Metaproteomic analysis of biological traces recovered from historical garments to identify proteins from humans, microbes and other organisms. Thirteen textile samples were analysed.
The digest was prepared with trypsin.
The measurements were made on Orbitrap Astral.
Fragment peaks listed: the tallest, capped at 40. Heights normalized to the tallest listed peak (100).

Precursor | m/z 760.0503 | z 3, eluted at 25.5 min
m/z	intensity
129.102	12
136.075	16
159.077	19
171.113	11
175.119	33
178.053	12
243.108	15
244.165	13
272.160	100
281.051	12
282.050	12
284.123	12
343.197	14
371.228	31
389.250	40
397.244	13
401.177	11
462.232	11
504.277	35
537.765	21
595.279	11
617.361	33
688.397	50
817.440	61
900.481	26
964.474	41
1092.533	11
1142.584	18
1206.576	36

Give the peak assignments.
175.119 y1+ +R | 389.250 y3+ +TL | 504.277 y4+ +D | 617.361 y5+ +L | 688.397 y6+ +A | 817.440 y7+ +E | 964.474 y8+ +M(+15.99) | 1092.533 y9+ +Q | 1206.576 y10+ +N | 159.077 b2+ +TG | 272.160 b3+ +L | 371.228 b4+ +V | 900.481 y8-CH4SO+ | 537.765 y9-H2O++ | 1142.584 y10-CH4SO+ | 595.279 y10-NH3++ | 244.165 a3+ | 171.113 int. GL | 243.108 int. NQ

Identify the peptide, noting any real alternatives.
TGLVAGSGGASTLNQM(+15.99)EALDTLR
Confidence: 99%

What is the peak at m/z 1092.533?
The ion y9+ gives the peak at m/z 1092.533; it corresponds to the last 9 residues (QMEALDTLR), charge 1+.

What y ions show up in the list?
y1, y3, y4, y5, y6, y7, y8, y9 and y10.

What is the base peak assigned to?
Peak at m/z 272.160, assigned b3+: the first 3 residues (TGL), charge 1+.

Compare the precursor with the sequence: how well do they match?
Compared with the calculated m/z (760.0496), the error amounts to +0.9 ppm.